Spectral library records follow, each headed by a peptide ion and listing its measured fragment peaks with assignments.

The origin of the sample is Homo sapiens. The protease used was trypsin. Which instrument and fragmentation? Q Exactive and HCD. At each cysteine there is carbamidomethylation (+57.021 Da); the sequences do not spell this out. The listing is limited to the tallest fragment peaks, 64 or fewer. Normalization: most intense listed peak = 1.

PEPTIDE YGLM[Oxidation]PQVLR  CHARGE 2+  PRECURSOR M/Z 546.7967
<peaks>
612.383 | 1.000 [y5+]
136.076 | 0.416 [Y immonium]
334.177 | 0.233 [b3+]
221.092 | 0.231 [b2+]
180.102 | 0.162
759.418 | 0.149 [y6+]
175.119 | 0.139 [y1+]
695.422 | 0.138 [y6-CH4SO+]
865.525 | 0.120 [y8-CH4SO+]
204.049 | 0.093
131.071 | 0.090
929.526 | 0.068 [y8+]
129.102 | 0.061
481.211 | 0.053 [b4+]
120.081 | 0.043
808.505 | 0.043 [y7-CH4SO+]
143.118 | 0.042 [int. GL-CO]
288.203 | 0.041 [y2+]
193.097 | 0.040 [a2+]
318.147 | 0.040 [int. GLM[Oxidation]]
325.186 | 0.039 [int. PQV]
171.113 | 0.039 [int. GL]
110.071 | 0.039
226.118 | 0.038 [int. PQ]
261.126 | 0.037 [int. LM[Oxidation]]
515.329 | 0.036 [y4+]
595.356 | 0.036 [y5-NH3+]
289.154 | 0.032
387.270 | 0.031 [y3+]
113.060 | 0.030
178.053 | 0.030
187.022 | 0.028
119.049 | 0.026
346.142 | 0.025
872.498 | 0.025 [y7+]
244.100 | 0.024
148.076 | 0.022
311.106 | 0.020
302.939 | 0.020
368.126 | 0.020
169.133 | 0.018
417.213 | 0.018 [b4-CH4SO+]
197.128 | 0.017
158.093 | 0.017 [y1-NH3+]
254.150 | 0.016
133.085 | 0.016
389.218 | 0.016
120.048 | 0.015
560.275 | 0.015
147.112 | 0.015
219.121 | 0.014
498.301 | 0.014 [y4-NH3+]
741.404 | 0.014
175.100 | 0.014
438.271 | 0.014 [int. PQVL]
130.087 | 0.013
101.072 | 0.012 [Q immonium]
103.039 | 0.012
237.615 | 0.011
115.087 | 0.011
196.063 | 0.011
157.109 | 0.010 [y1-H2O+]
159.092 | 0.010
316.166 | 0.010 [b3-H2O+]
</peaks>
Conf.: 0.99

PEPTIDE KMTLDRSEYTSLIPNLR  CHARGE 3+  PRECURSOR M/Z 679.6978
<peaks>
129.102 | 1.000
499.299 | 0.851 [y4+]
954.997 | 0.235 [y16++]
612.380 | 0.228 [y5+]
889.477 | 0.227 [y15++]
812.496 | 0.220 [y7+]
136.076 | 0.137 [Y immonium]
725.478 | 0.132 [y6+]
913.543 | 0.122 [y8+]
131.070 | 0.115
175.119 | 0.113 [y1+]
167.119 | 0.105
482.273 | 0.085 [y4-NH3+]
215.120 | 0.081
225.105 | 0.080
260.142 | 0.076 [b2+]
129.055 | 0.066
1076.611 | 0.062 [y9+]
149.081 | 0.061
212.103 | 0.060 [int. PN]
101.107 | 0.057 [a1+]
288.203 | 0.053 [y2+]
104.053 | 0.052 [M immonium]
838.958 | 0.046 [y14++]
702.341 | 0.045
302.943 | 0.042
782.407 | 0.038 [y13++]
1425.669 | 0.038
1279.657 | 0.038
184.144 | 0.034
233.095 | 0.034 [int. MT]
120.081 | 0.031
325.185 | 0.031 [int. IPN]
199.180 | 0.030
223.118 | 0.028
284.163 | 0.027
201.123 | 0.026 [int. SL]
1295.578 | 0.026 [b11-NH3+]
713.359 | 0.025 [b12++]
1124.531 | 0.025 [b9+]
962.462 | 0.024
1292.669 | 0.024 [y11+]
1398.707 | 0.024
961.473 | 0.024 [b8+]
1354.656 | 0.024
130.066 | 0.024
1166.558 | 0.024
173.129 | 0.024 [int. SL-CO]
280.165 | 0.023
1510.834 | 0.023
147.101 | 0.023
133.086 | 0.022
242.133 | 0.022 [b2-H2O+]
246.156 | 0.022
713.850 | 0.022
566.830 | 0.022
250.153 | 0.021 [y4++]
966.465 | 0.021
183.150 | 0.021
219.749 | 0.021
112.076 | 0.020
205.105 | 0.020
402.247 | 0.020 [y3+]
265.502 | 0.020
</peaks>
Conf.: 0.99

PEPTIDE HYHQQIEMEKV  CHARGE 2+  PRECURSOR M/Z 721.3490
<peaks>
129.102 | 1.000
110.071 | 0.523 [H immonium]
301.128 | 0.381 [b2+]
273.134 | 0.285 [a2+]
240.133 | 0.283 [int. EK-H2O]
246.180 | 0.245 [y2+]
420.177 | 0.197 [b3-H2O+]
1141.562 | 0.196 [y9+]
936.429 | 0.147 [b7+]
1196.505 | 0.136 [b9+]
694.304 | 0.094 [b5+]
807.379 | 0.081 [b6+]
1067.466 | 0.080 [b8+]
104.053 | 0.070 [M immonium]
507.264 | 0.061 [int. HQQI]
636.307 | 0.059
457.181 | 0.056
258.144 | 0.055 [int. EK]
261.090 | 0.054 [int. EM]
896.385 | 0.054
266.123 | 0.053 [int. HQ]
566.244 | 0.053 [b4+]
357.211 | 0.051 [y3-H2O+]
228.112 | 0.048
394.181 | 0.048 [int. HQQ]
937.421 | 0.047
147.113 | 0.047
506.260 | 0.047 [y4+]
102.055 | 0.047 [E immonium]
229.154 | 0.043 [y2-NH3+]
876.442 | 0.042 [y7+]
987.489 | 0.038 [y8-NH3+]
1304.631 | 0.036 [y10+]
131.070 | 0.036
438.187 | 0.034 [b3+]
767.344 | 0.033
375.218 | 0.032 [y3+]
149.081 | 0.032
635.301 | 0.030 [y5+]
799.369 | 0.029
1039.464 | 0.028
222.123 | 0.027
933.447 | 0.027
212.709 | 0.027
353.177 | 0.026
1004.501 | 0.025 [y8+]
273.105 | 0.025
136.075 | 0.023 [Y immonium]
779.389 | 0.023 [a6+]
859.425 | 0.022 [y7-NH3+]
155.092 | 0.021
1059.448 | 0.021
934.433 | 0.021
1024.493 | 0.020
233.093 | 0.020 [int. EM-CO]
257.121 | 0.019 [int. QQ]
328.835 | 0.019
190.729 | 0.019
129.054 | 0.018
284.104 | 0.018
152.900 | 0.018
129.830 | 0.018
117.044 | 0.018
650.307 | 0.017
</peaks>
Conf.: 0.99

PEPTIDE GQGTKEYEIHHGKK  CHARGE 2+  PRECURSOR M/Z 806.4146
<peaks>
129.102 | 1.000 [y1-H2O+]
469.287 | 0.490 [y4+]
110.071 | 0.441 [H immonium]
332.227 | 0.339 [y3+]
186.087 | 0.286 [b2+]
1011.530 | 0.252 [y8+]
432.207 | 0.242
567.252 | 0.208
1140.570 | 0.202 [y9+]
606.342 | 0.191 [y5+]
147.112 | 0.154 [y1+]
1143.545 | 0.154 [b10+]
275.207 | 0.146 [y2+]
848.475 | 0.145 [y7+]
714.381 | 0.143
175.118 | 0.138
601.292 | 0.137 [b6+]
323.180 | 0.130 [int. HGK]
169.061 | 0.128 [b2-NH3+]
1269.651 | 0.126
195.088 | 0.122 [int. HG]
186.124 | 0.121 [int. GK]
719.426 | 0.112 [y6+]
1280.628 | 0.109
418.251 | 0.102
1115.530 | 0.097
451.278 | 0.096 [y4-H2O+]
1426.709 | 0.095
417.245 | 0.093
788.423 | 0.091
230.150 | 0.085 [int. TK]
1519.085 | 0.081
482.993 | 0.080
130.086 | 0.080 [y1-NH3+]
243.107 | 0.080 [b3+]
789.413 | 0.077
344.156 | 0.076 [b4+]
679.845 | 0.075
260.398 | 0.075
155.690 | 0.074
1001.441 | 0.073
228.169 | 0.071
269.161 | 0.071
120.058 | 0.071
626.491 | 0.070
797.408 | 0.069 [p-H2O++]
141.065 | 0.067
583.282 | 0.067 [b6-H2O+]
399.747 | 0.063
114.028 | 0.059
</peaks>
Conf.: 0.99

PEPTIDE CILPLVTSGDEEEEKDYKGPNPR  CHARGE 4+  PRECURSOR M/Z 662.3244
<peaks>
246.126 | 1.000 [a2+]
274.121 | 0.509 [b2+]
183.149 | 0.484
211.144 | 0.443
129.102 | 0.371
540.286 | 0.347 [y5+]
230.113 | 0.312
131.070 | 0.220
228.134 | 0.174
149.082 | 0.161
173.127 | 0.152
310.211 | 0.145 [int. PLV]
133.043 | 0.144 [a1+]
831.443 | 0.142 [y7+]
136.076 | 0.136 [Y immonium]
634.332 | 0.136
387.205 | 0.132 [b3+]
204.048 | 0.130
120.081 | 0.121
1064.515 | 0.117
975.932 | 0.114 [y17++]
946.466 | 0.108 [y8+]
110.071 | 0.103
183.112 | 0.101
440.228 | 0.100
104.053 | 0.097
175.118 | 0.096 [y1+]
533.288 | 0.096
1025.469 | 0.094 [y18++]
435.204 | 0.093
187.022 | 0.093
155.118 | 0.091
210.024 | 0.090
171.148 | 0.087
597.338 | 0.084 [b5+]
297.153 | 0.083
147.112 | 0.081
333.154 | 0.074
101.071 | 0.073
668.375 | 0.073 [y6+]
133.085 | 0.072
317.132 | 0.071
329.179 | 0.071
185.165 | 0.071
129.054 | 0.070
199.143 | 0.069
159.091 | 0.069
223.117 | 0.068
910.462 | 0.067
311.170 | 0.066
560.273 | 0.066
644.226 | 0.065
1075.564 | 0.065
272.170 | 0.064 [y2+]
246.098 | 0.063
644.333 | 0.062
212.102 | 0.062
484.258 | 0.060 [b4+]
147.102 | 0.060
161.037 | 0.057
925.401 | 0.056 [y16++]
169.133 | 0.055
201.123 | 0.055
131.080 | 0.053
</peaks>
Conf.: 0.99